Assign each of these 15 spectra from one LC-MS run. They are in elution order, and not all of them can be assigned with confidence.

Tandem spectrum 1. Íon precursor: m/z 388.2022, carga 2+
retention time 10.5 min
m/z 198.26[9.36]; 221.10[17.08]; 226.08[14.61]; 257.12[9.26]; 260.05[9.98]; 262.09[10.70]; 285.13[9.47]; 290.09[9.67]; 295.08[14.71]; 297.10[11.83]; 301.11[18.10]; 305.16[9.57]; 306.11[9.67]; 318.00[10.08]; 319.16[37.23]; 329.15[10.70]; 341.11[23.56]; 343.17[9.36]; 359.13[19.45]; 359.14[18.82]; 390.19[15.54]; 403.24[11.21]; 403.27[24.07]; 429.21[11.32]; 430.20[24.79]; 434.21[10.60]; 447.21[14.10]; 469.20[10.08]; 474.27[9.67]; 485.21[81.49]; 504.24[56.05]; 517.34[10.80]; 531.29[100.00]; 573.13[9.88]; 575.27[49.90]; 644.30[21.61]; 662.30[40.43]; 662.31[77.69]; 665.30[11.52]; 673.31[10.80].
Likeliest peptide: LSAGQGDK (confidence 0.99)
Identified fragments:
319.16	y3
447.21	y4
504.24	y5
575.27	y6
662.31	y7
429.21	y4-H2O
430.20	y4-NH3
644.30	y7-H2O
257.12	int(AGQ)
301.11	int(QGD)

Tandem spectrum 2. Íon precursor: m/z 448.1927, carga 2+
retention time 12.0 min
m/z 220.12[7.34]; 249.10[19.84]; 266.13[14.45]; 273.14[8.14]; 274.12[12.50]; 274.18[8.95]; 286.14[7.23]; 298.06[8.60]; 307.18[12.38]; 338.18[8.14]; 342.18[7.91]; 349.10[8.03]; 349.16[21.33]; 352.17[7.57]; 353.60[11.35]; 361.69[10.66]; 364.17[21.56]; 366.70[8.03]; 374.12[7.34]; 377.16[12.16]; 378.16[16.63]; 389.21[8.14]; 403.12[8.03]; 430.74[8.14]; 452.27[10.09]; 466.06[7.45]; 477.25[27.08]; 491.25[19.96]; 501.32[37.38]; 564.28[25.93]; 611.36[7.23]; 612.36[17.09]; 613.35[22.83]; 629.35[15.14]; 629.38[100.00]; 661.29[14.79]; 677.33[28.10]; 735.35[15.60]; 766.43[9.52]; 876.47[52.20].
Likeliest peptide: C(+57.02)GNSLC(+57.02)GK (confidence 0.99)
Identified fragments:
364.17	y3
477.25	y4
564.28	y5
735.35	y7
661.29	y6-NH3

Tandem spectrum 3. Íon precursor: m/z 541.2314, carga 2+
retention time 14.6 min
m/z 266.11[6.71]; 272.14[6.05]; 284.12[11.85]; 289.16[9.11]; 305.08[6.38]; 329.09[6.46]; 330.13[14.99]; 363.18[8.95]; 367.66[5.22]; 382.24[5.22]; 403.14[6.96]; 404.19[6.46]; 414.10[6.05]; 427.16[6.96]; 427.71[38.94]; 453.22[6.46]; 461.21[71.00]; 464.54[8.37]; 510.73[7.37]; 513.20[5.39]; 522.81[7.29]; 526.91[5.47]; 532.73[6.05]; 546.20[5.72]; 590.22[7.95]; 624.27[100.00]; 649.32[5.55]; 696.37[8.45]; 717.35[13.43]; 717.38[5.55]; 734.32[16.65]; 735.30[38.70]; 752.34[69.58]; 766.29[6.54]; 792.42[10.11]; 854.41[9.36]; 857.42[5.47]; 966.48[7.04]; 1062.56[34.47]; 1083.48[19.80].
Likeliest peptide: DDVQYGDNR (confidence 0.99)
Identified fragments:
289.16	y2
404.19	y3
461.21	y4
624.27	y5
752.34	y6
330.13	b3
272.14	y2-NH3
734.32	y6-H2O
735.30	y6-NH3
367.66	y6-H2O^2+

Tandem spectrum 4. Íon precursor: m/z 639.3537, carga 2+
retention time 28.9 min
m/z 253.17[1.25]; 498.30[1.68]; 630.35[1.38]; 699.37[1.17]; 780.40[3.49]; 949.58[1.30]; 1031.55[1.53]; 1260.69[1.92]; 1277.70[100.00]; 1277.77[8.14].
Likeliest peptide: IRLDGGSYGLAR (confidence 0.30) or IRIDGGSYGLAR (confidence 0.30)
Identified fragments (best match):
780.40	y8
498.30	b4
699.37	b7
253.17	b2-NH3
630.35	parent-H2O^2+
1277.70	parent

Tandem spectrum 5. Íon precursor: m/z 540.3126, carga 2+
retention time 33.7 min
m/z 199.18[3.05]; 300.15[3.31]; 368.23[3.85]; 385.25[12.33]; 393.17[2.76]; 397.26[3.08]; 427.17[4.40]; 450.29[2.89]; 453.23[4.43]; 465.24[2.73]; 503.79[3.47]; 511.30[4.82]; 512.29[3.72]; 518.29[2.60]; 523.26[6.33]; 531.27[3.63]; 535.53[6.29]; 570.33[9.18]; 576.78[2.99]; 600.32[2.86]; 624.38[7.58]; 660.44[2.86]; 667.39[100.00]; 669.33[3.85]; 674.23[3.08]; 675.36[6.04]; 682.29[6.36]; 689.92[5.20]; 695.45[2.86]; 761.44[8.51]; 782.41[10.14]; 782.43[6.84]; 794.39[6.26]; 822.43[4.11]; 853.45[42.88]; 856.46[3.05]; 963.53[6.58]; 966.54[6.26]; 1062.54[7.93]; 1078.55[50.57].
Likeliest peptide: LLADPANPLR (confidence 0.99)
Identified fragments:
385.25	y3
570.33	y5
667.39	y6
782.41	y7
853.45	y8
966.54	y9
368.23	y3-NH3
199.18	a2

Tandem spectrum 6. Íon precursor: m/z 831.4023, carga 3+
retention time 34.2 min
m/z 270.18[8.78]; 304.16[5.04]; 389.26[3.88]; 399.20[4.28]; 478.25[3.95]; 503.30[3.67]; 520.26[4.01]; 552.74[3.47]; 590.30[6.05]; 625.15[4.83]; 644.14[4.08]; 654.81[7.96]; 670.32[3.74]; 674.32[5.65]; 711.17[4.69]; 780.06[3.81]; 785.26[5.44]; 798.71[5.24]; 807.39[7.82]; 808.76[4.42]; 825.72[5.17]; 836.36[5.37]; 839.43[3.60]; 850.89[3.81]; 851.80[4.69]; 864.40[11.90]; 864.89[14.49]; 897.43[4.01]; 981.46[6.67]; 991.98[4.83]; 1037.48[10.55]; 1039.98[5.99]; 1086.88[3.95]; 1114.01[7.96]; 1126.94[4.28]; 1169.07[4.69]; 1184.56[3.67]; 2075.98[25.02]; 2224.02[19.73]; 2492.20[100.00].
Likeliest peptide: VGLFGGSFNPAHEGHAHVAETAMR (confidence 0.90)
Identified fragments:
478.25	y4
590.30	y11^2+
654.81	y12^2+
807.39	y15^2+
864.40	y16^2+
981.46	y18^2+
2075.98	y20
270.18	b3
897.43	y8-NH3
825.72	parent-NH3^3+
2492.20	parent
864.89	y16^2+ isotope

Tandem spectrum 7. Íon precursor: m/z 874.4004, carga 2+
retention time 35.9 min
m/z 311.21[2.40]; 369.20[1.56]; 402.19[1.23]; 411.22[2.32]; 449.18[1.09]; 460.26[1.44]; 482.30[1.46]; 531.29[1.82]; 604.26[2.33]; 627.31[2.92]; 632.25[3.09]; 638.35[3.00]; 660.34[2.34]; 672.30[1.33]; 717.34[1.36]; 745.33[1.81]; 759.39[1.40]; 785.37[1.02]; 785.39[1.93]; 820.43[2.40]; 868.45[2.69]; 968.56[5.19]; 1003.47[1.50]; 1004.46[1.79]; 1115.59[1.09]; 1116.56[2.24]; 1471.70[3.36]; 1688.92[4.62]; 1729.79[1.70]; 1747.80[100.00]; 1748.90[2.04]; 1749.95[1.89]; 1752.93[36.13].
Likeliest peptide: FESMHLEDVAEDAVR (confidence 0.90)
Identified fragments:
460.26	y4
660.34	y6
759.39	y7
1003.47	y9
1116.56	y10
627.31	y11^2+
1471.70	y13
632.25	b5
745.33	b6
604.26	a5
717.34	a6
1747.80	parent
1004.46	y9 isotope

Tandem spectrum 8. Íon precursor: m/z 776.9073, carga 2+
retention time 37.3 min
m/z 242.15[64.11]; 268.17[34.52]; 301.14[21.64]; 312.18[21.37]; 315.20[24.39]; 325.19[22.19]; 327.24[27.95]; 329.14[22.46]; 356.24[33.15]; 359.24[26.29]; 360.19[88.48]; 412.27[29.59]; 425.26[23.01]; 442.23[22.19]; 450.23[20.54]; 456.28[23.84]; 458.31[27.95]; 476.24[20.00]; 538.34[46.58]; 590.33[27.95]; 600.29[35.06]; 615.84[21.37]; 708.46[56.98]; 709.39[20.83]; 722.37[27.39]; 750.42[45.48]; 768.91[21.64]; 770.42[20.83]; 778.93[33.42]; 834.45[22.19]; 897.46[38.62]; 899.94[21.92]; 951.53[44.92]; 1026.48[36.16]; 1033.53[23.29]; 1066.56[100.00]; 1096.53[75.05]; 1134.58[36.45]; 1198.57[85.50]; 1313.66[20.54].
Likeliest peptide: AGIITAEM(+15.99)EYVAIR (confidence 0.99)
Identified fragments:
359.24	y3
458.31	y4
750.42	y6
897.46	y7
1026.48	y8
1198.57	y10
242.15	b3
456.28	b5
1033.53	y9-CH4SO
1134.58	y10-CH4SO

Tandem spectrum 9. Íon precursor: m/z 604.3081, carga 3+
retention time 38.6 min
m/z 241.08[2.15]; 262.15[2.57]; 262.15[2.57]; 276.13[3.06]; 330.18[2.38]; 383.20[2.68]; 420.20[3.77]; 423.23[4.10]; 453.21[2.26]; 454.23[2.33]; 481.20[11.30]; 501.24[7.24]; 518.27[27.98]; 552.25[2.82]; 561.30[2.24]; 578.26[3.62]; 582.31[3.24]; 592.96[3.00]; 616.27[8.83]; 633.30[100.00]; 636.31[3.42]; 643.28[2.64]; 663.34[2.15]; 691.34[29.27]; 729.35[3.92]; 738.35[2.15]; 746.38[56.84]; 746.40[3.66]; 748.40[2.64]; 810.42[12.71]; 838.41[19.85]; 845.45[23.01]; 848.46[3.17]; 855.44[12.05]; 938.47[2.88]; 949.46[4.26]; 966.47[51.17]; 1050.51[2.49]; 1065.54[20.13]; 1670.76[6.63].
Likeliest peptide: DLDHPIFQVIDQQSR (confidence 0.99)
Identified fragments:
262.15	y2
518.27	y4
633.30	y5
746.38	y6
845.45	y7
423.23	y7^2+
481.20	b4
578.26	b5
691.34	b6
838.41	b7
966.47	b8
1065.54	b9
501.24	y4-NH3
616.27	y5-NH3
729.35	y6-NH3
453.21	a4
663.34	a6
810.42	a7
938.47	a8

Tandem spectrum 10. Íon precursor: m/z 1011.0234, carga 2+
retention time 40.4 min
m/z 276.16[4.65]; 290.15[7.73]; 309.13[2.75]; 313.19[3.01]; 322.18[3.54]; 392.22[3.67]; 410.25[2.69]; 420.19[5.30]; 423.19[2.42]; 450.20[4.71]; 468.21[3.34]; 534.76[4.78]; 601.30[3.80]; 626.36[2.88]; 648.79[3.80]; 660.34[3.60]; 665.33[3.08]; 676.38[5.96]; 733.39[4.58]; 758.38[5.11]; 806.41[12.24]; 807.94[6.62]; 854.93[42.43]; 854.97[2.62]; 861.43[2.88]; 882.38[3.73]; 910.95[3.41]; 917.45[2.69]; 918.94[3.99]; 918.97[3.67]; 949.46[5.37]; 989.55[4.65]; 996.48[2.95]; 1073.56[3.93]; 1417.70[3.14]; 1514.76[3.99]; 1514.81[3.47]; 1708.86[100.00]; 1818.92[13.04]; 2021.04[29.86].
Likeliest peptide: LAQPPPPGALMSESLIEDR (confidence 0.90)
Identified fragments:
290.15	y2
861.43	y7
1417.70	y13
1514.76	y14
806.41	y15^2+
1708.86	y16
854.93	y16^2+
918.97	y17^2+
410.25	b4
1818.92	y17-H2O
392.22	b4-H2O
2021.04	parent

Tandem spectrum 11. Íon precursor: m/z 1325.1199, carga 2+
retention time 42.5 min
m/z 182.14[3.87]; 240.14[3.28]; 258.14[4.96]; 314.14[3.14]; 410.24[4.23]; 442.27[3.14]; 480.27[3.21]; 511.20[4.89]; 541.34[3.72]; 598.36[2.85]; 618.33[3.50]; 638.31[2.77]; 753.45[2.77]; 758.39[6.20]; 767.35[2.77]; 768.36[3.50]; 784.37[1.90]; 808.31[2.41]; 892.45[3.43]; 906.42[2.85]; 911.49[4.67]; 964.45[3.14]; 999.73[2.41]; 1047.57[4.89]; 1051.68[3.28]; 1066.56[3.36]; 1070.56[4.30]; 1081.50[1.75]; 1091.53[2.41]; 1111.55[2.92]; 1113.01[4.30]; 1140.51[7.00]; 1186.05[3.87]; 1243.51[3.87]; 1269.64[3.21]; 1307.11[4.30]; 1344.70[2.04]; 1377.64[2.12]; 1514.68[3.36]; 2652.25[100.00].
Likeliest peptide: VSAIGLGC(+57.02)MGM(+15.99)GQVYGTALETGDAFK (confidence 0.35) or VSAIGLGC(+57.02)M(+15.99)GMGQVYGTALETGDAFK (confidence 0.25)
Identified fragments (best match):
638.31	y6
767.35	y7
541.34	b6
598.36	b7
758.39	b8
1377.64	b14
1091.53	y11-H2O
240.14	b3-H2O
410.24	b5-H2O

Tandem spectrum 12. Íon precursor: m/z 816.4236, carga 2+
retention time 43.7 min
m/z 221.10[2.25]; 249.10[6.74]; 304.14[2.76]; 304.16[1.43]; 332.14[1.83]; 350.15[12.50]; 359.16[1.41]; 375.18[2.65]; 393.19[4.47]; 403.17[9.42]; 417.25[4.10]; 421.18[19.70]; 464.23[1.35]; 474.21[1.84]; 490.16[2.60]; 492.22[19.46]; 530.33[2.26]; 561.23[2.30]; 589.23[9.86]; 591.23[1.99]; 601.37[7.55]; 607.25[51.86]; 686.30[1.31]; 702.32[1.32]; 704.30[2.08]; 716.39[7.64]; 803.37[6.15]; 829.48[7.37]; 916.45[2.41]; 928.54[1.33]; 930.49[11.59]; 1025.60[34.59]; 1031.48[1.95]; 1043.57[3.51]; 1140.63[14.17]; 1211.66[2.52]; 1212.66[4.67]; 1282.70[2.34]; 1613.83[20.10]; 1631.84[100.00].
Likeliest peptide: (-17.03)-QHTAADPVLDAILER (confidence 0.99)
Identified fragments:
304.16	y2
417.25	y3
530.33	y4
601.37	y5
716.39	y6
829.48	y7
928.54	y8
1025.60	y9
1140.63	y10
1211.66	y11
1282.70	y12
249.10	b2
350.15	b3
421.18	b4
492.22	b5
607.25	b6
704.30	b7
803.37	b8
916.45	b9
1031.48	b10
332.14	b3-H2O
403.17	b4-H2O
474.21	b5-H2O
589.23	b6-H2O
221.10	a2
393.19	a4
464.23	a5
1631.84	parent
359.16	int(TAAD)
Probable co-eluting peptide: DMADGVIPPDFVIDK/2 at m/z 816.40, with b5 490.16, b7 702.32, y8 930.49, y9 1043.57

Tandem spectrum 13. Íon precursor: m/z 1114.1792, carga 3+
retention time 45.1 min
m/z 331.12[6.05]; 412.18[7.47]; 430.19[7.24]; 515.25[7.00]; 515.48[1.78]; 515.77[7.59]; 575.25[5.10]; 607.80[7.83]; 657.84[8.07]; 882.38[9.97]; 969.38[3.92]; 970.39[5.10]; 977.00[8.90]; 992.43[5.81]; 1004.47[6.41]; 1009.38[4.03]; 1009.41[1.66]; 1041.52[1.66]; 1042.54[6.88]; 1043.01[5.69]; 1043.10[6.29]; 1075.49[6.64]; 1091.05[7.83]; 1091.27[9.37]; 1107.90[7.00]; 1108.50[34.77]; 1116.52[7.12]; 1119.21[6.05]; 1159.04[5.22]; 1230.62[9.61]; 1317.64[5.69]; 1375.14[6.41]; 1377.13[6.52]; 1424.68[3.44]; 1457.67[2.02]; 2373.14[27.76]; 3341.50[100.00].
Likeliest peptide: DNTVYDNFGC(+57.02)AMAANIAAQVANPEDLM(+15.99)RPR (confidence 0.60)
Identified fragments:
515.25	y8^2+
607.80	y10^2+
977.00	y18^2+
1042.54	y19^2+
331.12	b3
430.19	b4
969.38	b8
1424.68	y12-NH3
412.18	b4-H2O
575.25	b5-H2O
1009.38	b9-NH3
1108.50	parent-NH3^3+

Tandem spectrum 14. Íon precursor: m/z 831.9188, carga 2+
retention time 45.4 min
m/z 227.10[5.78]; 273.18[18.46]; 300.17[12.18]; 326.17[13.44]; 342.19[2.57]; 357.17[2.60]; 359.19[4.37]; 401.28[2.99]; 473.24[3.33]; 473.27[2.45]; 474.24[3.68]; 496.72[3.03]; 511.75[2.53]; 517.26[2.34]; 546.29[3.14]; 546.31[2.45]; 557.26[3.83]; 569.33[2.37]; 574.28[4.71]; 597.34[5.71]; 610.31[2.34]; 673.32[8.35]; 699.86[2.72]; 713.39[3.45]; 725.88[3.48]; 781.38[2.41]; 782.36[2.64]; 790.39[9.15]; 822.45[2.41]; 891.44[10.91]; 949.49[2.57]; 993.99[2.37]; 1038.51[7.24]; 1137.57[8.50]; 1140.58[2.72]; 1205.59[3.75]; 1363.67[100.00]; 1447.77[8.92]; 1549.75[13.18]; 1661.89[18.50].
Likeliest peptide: IWPEVFTWNTDVR (confidence 0.99)
Identified fragments:
790.39	y6
891.44	y7
1038.51	y8
1137.57	y9
1363.67	y11
1549.75	y12
300.17	b2
227.10	int(PE)
473.24	int(PEVF)

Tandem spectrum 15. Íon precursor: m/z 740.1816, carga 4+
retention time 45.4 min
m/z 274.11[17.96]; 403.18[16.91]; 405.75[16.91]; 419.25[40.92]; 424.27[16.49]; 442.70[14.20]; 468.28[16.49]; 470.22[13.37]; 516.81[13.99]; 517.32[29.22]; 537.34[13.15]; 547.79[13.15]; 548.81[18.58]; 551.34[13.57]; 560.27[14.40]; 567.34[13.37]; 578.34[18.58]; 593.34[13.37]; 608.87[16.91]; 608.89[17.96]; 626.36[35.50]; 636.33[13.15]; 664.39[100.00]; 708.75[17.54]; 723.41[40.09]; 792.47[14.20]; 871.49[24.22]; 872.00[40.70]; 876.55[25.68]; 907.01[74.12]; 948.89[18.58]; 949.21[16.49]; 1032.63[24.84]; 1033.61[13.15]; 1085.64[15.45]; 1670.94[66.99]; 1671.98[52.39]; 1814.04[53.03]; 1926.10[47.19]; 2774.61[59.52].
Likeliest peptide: LADAVRPLPVLAASDVTLAHAVIPHALAR (confidence 0.90)
Identified fragments:
567.34	y5
664.39	y6
876.55	y8
578.34	y11^2+
792.47	y15^2+
1670.94	y16
871.49	y17^2+
907.01	y18^2+
1926.10	y19
948.89	y28^3+
626.36	b6
723.41	b7
1032.63	b10
516.81	b10^2+
608.87	b12^2+
1671.98	b17-H2O
274.11	int(ASD)
403.18	int(SDVT)
424.27	int(AVRP)
872.00	y17^2+ isotope

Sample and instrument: Sample organism: Caulobacter vibrioides NA1000. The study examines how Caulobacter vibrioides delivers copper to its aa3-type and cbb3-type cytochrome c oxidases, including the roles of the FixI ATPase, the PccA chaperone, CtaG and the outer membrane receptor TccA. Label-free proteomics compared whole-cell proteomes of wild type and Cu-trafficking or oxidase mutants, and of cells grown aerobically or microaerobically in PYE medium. The protease here was trypsin. Spectrometer: timsTOF Pro.